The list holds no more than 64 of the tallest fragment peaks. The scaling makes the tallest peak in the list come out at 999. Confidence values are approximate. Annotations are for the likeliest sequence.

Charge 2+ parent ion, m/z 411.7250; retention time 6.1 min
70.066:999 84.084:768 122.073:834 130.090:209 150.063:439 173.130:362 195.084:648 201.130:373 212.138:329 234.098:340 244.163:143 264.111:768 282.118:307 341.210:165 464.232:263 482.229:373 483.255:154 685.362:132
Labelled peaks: [(70.066, "P immonium"), (130.090, "y1-NH3"), (195.084, "b2"), (244.163, "y2"), (264.111, "b3-H2O"), (282.118, "b3"), (341.210, "y3"), (464.232, "b5-H2O"), (482.229, "b5"), (685.362, "y7")]
Putative IDs:
  HGSISPPK (prob. 99%)
Elemental formula: C36H59N11O11
Calculated mass: 821.4396 Da
Precursor mass error: -5.0 ppm
Matched intensity: 53%
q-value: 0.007
Neutral mass: 821.435 Da

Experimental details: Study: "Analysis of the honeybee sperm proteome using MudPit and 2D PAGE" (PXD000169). The sample was sourced from Apis mellifera. Sample details: material: sperm; time: adult male, 2-3 weeks after emergence; method: MudPIT, strong cation exchange then C18, Agilent QTOF. The proteins were cleaved with trypsin.